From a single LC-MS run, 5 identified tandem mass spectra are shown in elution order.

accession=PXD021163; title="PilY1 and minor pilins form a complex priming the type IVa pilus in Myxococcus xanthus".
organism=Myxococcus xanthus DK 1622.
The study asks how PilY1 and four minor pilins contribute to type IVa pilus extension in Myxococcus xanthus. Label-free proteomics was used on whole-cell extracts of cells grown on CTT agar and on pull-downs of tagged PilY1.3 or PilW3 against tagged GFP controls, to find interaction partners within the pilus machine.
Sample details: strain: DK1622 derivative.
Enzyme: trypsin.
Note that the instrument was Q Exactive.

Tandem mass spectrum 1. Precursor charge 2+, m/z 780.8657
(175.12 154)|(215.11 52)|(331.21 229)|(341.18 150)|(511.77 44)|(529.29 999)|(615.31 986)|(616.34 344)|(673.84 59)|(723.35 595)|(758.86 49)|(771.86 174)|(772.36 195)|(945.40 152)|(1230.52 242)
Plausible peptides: {"DTDGDGIRDGVEVGR": "90%"}
Elemental formula: C61H101N21O27
Theoretical neutral mass: 1559.7176 Da
Taxon: Myxococcus xanthus
Residues the ladder does not order: T2-D3, G4-D5, G6-D9, G10-E12, V13-G14
Peak assignments:
(175.12 154) <y1>|(215.11 52) <y2-17>|(331.21 229) <y3>|(341.18 150) <?>|(511.77 44) <?>|(529.29 999) <y10^2>|(615.31 986) <y12^2>|(616.34 344) <y6>|(673.84 59) <?>|(723.35 595) <y14^2>|(758.86 49) <?>|(771.86 174) <prec-18^2>|(772.36 195) <prec-17^2>|(945.40 152) <b9>|(1230.52 242) <b12>

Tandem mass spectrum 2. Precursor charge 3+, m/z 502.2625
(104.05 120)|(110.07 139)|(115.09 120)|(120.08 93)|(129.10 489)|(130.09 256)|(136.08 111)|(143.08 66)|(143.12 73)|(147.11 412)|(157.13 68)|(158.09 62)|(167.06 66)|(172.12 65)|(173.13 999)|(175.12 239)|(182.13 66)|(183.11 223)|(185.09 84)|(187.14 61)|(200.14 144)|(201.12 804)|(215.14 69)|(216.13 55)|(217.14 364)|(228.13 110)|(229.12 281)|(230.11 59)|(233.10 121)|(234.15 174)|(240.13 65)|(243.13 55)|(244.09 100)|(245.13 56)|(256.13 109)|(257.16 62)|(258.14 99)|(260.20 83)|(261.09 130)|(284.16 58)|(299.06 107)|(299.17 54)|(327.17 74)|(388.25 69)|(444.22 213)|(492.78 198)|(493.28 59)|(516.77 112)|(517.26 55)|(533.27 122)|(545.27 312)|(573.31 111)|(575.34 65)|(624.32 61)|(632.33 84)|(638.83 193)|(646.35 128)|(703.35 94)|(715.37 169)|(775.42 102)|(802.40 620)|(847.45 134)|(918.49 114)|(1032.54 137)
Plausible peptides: {"VEMLNASKEDLQK": "99%"}
Elemental formula: C63H109N17O23S
Theoretical neutral mass: 1503.7603 Da
Taxon: Myxococcus xanthus
Residues the ladder does not order: S7-K8, E9-D10, L11-Q12
Peak assignments:
(104.05 120) <imm(M)>|(110.07 139) <?>|(115.09 120) <?>|(120.08 93) <?>|(129.10 489) <y1-18>|(130.09 256) <y1-17>|(136.08 111) <?>|(143.08 66) <?>|(143.12 73) <?>|(147.11 412) <y1>|(157.13 68) <?>|(158.09 62) <?>|(167.06 66) <?>|(172.12 65) <?>|(173.13 999) <?>|(175.12 239) <?>|(182.13 66) <?>|(183.11 223) <?>|(185.09 84) <?>|(187.14 61) <?>|(200.14 144) <?>|(201.12 804) <a2>|(215.14 69) <?>|(216.13 55) <?>|(217.14 364) <?>|(228.13 110) <?>|(229.12 281) <b2>|(230.11 59) <?>|(233.10 121) <?>|(234.15 174) <?>|(240.13 65) <?>|(243.13 55) <?>|(244.09 100) <?>|(245.13 56) <?>|(256.13 109) <?>|(257.16 62) <y2-18>|(258.14 99) <y2-17>|(260.20 83) <?>|(261.09 130) <?>|(284.16 58) <?>|(299.06 107) <?>|(299.17 54) <internal-LNA>|(327.17 74) <?>|(388.25 69) <y3>|(444.22 213) <?>|(492.78 198) <?>|(493.28 59) <?>|(516.77 112) <y9^2>|(517.26 55) <?>|(533.27 122) <?>|(545.27 312) <?>|(573.31 111) <y10^2>|(575.34 65) <?>|(624.32 61) <?>|(632.33 84) <y5>|(638.83 193) <y11^2>|(646.35 128) <?>|(703.35 94) <y12^2>|(715.37 169) <?>|(775.42 102) <?>|(802.40 620) <?>|(847.45 134) <y7>|(918.49 114) <y8>|(1032.54 137) <y9>
Probable co-eluting peptide: SLSGLTGPDR, 2+, precursor 501.76. Ions: y1 at 175.12, y4 at 444.22, y5 at 545.27, y7 at 715.37, y8 at 802.40

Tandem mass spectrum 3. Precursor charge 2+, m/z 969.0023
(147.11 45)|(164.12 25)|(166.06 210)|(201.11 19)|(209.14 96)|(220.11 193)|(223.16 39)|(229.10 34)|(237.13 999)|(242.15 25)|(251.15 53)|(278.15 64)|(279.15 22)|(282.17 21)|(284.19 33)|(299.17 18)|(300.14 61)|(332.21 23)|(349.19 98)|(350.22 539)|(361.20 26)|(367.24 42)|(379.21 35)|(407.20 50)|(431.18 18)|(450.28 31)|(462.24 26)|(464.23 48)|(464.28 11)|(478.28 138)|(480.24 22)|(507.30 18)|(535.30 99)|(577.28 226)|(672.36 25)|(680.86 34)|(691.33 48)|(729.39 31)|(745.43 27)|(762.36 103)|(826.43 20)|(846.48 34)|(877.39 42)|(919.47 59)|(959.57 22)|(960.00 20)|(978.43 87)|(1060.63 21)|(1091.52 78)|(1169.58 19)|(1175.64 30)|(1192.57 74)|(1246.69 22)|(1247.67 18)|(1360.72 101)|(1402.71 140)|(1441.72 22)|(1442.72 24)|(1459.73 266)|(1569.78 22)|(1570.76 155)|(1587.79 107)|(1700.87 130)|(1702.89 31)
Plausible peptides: {"VHIQGPLTLTDANPMAMK": "99%"}
Elemental formula: C84H141N23O25S2
Theoretical neutral mass: 1935.9910 Da
Taxon: Myxococcus xanthus
Residues the ladder does not order: P6-L7
Peak assignments:
(147.11 45) <y1>|(164.12 25) <?>|(166.06 210) <?>|(201.11 19) <internal-PM-28>|(209.14 96) <a2>|(220.11 193) <?>|(223.16 39) <internal-HI-28>|(229.10 34) <internal-PM>|(237.13 999) <b2>|(242.15 25) <internal-IQ>|(251.15 53) <internal-HI>|(278.15 64) <y2>|(279.15 22) <?>|(282.17 21) <?>|(284.19 33) <?>|(299.17 18) <internal-IQG>|(300.14 61) <internal-PMA>|(332.21 23) <b3-18>|(349.19 98) <y3>|(350.22 539) <b3>|(361.20 26) <?>|(367.24 42) <?>|(379.21 35) <internal-HIQ>|(407.20 50) <?>|(431.18 18) <internal-PMAM>|(450.28 31) <a4>|(462.24 26) <?>|(464.23 48) <?>|(464.28 11) <?>|(478.28 138) <b4>|(480.24 22) <?>|(507.30 18) <a5>|(535.30 99) <b5>|(577.28 226) <y5>|(672.36 25) <b13-17^2>|(680.86 34) <b13^2>|(691.33 48) <y6>|(729.39 31) <b14^2>|(745.43 27) <b7>|(762.36 103) <y7>|(826.43 20) <?>|(846.48 34) <b8>|(877.39 42) <y8>|(919.47 59) <y17^2>|(959.57 22) <b9>|(960.00 20) <prec-18^2>|(978.43 87) <y9>|(1060.63 21) <?>|(1091.52 78) <y10>|(1169.58 19) <?>|(1175.64 30) <b11>|(1192.57 74) <y11>|(1246.69 22) <b12>|(1247.67 18) <?>|(1360.72 101) <b13>|(1402.71 140) <y13>|(1441.72 22) <y14-18>|(1442.72 24) <y14-18 isotope>|(1459.73 266) <y14>|(1569.78 22) <y15-18>|(1570.76 155) <y15-17>|(1587.79 107) <y15>|(1700.87 130) <y16>|(1702.89 31) <?>

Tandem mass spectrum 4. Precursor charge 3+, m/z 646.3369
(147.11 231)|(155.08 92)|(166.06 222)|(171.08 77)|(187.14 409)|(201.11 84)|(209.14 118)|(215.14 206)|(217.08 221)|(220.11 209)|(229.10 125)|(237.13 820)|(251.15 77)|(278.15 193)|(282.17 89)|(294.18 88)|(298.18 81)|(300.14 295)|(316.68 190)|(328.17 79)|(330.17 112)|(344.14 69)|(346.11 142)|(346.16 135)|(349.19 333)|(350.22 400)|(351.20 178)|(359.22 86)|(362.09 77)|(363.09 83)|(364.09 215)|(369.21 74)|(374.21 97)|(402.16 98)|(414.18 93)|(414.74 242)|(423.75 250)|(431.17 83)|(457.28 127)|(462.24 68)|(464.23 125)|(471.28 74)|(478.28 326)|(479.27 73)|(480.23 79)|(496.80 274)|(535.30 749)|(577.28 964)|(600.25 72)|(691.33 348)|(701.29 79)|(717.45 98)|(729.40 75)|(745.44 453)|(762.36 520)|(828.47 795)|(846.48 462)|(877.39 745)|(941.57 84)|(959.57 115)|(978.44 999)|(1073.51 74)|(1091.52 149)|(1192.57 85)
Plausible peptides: {"VHIQGPLTLTDANPMAMK": "99%"}
Elemental formula: C84H141N23O25S2
Theoretical neutral mass: 1935.9910 Da
Taxon: Myxococcus xanthus
Residues the ladder does not order: V1-H2
Peak assignments:
(147.11 231) <y1>|(155.08 92) <internal-GP>|(166.06 222) <?>|(171.08 77) <?>|(187.14 409) <internal-LT-28>|(201.11 84) <internal-PM-28>|(209.14 118) <a2>|(215.14 206) <internal-LT>|(217.08 221) <internal-TD>|(220.11 209) <?>|(229.10 125) <internal-PM>|(237.13 820) <b2>|(251.15 77) <internal-HI>|(278.15 193) <y2>|(282.17 89) <?>|(294.18 88) <?>|(298.18 81) <?>|(300.14 295) <internal-PMA>|(316.68 190) <b6^2>|(328.17 79) <?>|(330.17 112) <internal-LTD>|(344.14 69) <?>|(346.11 142) <?>|(346.16 135) <?>|(349.19 333) <y3>|(350.22 400) <b3>|(351.20 178) <?>|(359.22 86) <?>|(362.09 77) <?>|(363.09 83) <?>|(364.09 215) <?>|(369.21 74) <internal-GPLT>|(374.21 97) <?>|(402.16 98) <internal-TDAN>|(414.18 93) <internal-ANPM>|(414.74 242) <b8-18^2>|(423.75 250) <b8^2>|(431.17 83) <?>|(457.28 127) <?>|(462.24 68) <?>|(464.23 125) <?>|(471.28 74) <b9-18^2>|(478.28 326) <b4>|(479.27 73) <?>|(480.23 79) <y4>|(496.80 274) <?>|(535.30 749) <b5>|(577.28 964) <y5>|(600.25 72) <?>|(691.33 348) <y6>|(701.29 79) <?>|(717.45 98) <?>|(729.40 75) <?>|(745.44 453) <b7>|(762.36 520) <y7>|(828.47 795) <b8-18>|(846.48 462) <b8>|(877.39 745) <y8>|(941.57 84) <?>|(959.57 115) <b9>|(978.44 999) <y9>|(1073.51 74) <y10-18>|(1091.52 149) <y10>|(1192.57 85) <y11>

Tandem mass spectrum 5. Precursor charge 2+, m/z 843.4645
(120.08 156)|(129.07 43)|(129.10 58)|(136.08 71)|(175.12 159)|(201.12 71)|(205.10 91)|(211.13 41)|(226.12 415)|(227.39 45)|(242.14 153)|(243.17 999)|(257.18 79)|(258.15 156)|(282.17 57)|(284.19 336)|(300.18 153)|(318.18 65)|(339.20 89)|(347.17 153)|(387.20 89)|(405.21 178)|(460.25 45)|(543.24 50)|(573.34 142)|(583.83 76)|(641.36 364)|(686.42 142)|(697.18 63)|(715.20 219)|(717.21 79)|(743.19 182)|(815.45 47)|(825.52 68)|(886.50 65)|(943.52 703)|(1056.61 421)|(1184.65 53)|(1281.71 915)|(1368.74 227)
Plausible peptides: {"FGISPQLGAEILLGDR": "99%"}
Elemental formula: C76H124N20O23
Theoretical neutral mass: 1684.9148 Da
Taxon: Myxococcus xanthus
Residues the ladder does not order: F1-G2, G14-D15
Peak assignments:
(120.08 156) <imm(F)>|(129.07 43) <internal-GA>|(129.10 58) <?>|(136.08 71) <?>|(175.12 159) <y1>|(201.12 71) <internal-IS>|(205.10 91) <b2>|(211.13 41) <?>|(226.12 415) <internal-PQ>|(227.39 45) <?>|(242.14 153) <?>|(243.17 999) <?>|(257.18 79) <?>|(258.15 156) <internal-GIS>|(282.17 57) <?>|(284.19 336) <?>|(300.18 153) <?>|(318.18 65) <b3>|(339.20 89) <internal-PQL>|(347.17 153) <y3>|(387.20 89) <b4-18>|(405.21 178) <b4>|(460.25 45) <y4>|(543.24 50) <?>|(573.34 142) <y5>|(583.83 76) <y11-18^2>|(641.36 364) <y12^2>|(686.42 142) <y6>|(697.18 63) <?>|(715.20 219) <?>|(717.21 79) <?>|(743.19 182) <?>|(815.45 47) <y7>|(825.52 68) <?>|(886.50 65) <y8>|(943.52 703) <y9>|(1056.61 421) <y10>|(1184.65 53) <y11>|(1281.71 915) <y12>|(1368.74 227) <y13>